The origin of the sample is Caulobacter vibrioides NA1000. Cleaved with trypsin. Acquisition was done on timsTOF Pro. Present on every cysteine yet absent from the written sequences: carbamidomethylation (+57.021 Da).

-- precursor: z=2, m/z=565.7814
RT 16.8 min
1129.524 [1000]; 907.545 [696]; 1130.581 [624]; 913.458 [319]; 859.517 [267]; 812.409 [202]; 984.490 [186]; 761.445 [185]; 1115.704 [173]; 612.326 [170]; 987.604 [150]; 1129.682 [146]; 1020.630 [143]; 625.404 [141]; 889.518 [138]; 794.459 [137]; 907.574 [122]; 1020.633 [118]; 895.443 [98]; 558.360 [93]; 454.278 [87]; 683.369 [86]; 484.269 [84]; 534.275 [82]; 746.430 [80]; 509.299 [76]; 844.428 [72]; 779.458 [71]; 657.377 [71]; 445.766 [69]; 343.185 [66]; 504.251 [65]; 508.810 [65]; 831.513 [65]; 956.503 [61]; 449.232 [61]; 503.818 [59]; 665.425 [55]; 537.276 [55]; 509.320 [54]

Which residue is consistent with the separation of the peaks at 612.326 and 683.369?
Spacing 71.043 -> alanine (A), residue mass 71.037.

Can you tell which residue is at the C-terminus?
Q = glutamine.

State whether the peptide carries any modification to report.
None to report.

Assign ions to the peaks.
484.269 b4; 612.326 b5; 683.369 b6; 812.409 b7; 913.458 b8; 984.490 b9; 895.443 b8-18; 956.503 a9

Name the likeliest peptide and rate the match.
{"MRPVQAETAQ": "99%"}

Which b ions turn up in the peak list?
b4, b5, b6, b7, b8 and b9.

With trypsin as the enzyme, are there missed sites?
None were missed.

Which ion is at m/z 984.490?
The annotation at m/z 984.490 is b9, which stands for the first 9 residues (MRPVQAETA), charge 1+.

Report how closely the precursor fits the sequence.
Calculated m/z 565.7848 implies an error of -6.0 ppm.